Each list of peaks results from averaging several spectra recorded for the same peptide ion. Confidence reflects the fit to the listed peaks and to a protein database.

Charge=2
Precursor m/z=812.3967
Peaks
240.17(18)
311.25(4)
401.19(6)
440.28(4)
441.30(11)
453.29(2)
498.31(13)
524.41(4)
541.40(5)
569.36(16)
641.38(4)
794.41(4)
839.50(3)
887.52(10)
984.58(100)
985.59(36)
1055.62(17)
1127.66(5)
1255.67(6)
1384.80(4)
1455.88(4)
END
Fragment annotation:
240.17  b3
498.31  b5
541.40  a6
569.36  b6
887.52  y9
984.58  y10
985.59  y10 13C
1055.62  y11
1255.67  y13
1384.80  y14
1455.88  y15
Leading candidate: PAAEEAAPPAAAATEEK (0.90)
Modifications: none; Elemental formula: C69H110N18O27; Order not shown by the fragments: P1-A2, P9-K17

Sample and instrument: Sample: Zea mays. The peptide ions were fragmented by HCD. The fragment scans are low resolution (about ±0.5 m/z).